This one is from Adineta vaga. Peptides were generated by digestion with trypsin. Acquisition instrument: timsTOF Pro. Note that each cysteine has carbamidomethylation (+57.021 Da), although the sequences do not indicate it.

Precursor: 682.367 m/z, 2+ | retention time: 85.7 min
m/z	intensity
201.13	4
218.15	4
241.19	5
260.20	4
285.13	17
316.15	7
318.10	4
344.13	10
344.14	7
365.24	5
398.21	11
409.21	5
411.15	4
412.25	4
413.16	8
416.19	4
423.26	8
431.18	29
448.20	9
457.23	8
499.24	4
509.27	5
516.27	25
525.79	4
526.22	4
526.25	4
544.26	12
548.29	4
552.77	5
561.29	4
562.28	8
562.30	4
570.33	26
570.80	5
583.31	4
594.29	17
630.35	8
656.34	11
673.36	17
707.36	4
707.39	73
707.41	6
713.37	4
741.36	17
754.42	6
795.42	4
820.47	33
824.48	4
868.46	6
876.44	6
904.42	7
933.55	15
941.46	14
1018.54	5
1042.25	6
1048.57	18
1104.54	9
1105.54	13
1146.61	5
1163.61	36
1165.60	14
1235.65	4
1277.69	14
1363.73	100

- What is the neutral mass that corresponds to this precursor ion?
  1362.719 Da, found by subtracting 1.00728 from the m/z and multiplying the difference by 2.

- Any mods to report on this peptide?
  None.

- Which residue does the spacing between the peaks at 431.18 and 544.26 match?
  For a gap of 113.08, the match is leucine or isoleucine (L/I), with residue mass 113.08.

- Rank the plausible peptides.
  SLDDLIHFYLK (prob. 99%)

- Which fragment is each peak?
  201.13  b2
260.20  y2
285.13  internal-HF
316.15  b3
344.14  internal-LDD
413.16  b4-H2O
423.26  y3
431.18  b4
448.20  internal-HFY
457.23  internal-LDDL
516.27  a5
526.25  b5-H2O
544.26  b5
552.77  b9 2+
561.29  internal-IHFY
570.33  y4
673.36  prec-H2O 2+
707.39  y5
820.47  y6
933.55  y7
941.46  b8
1048.57  y8
1104.54  b9
1163.61  y9
1363.73  prec

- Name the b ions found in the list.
  b2, b3, b4, b5, b8 and b9.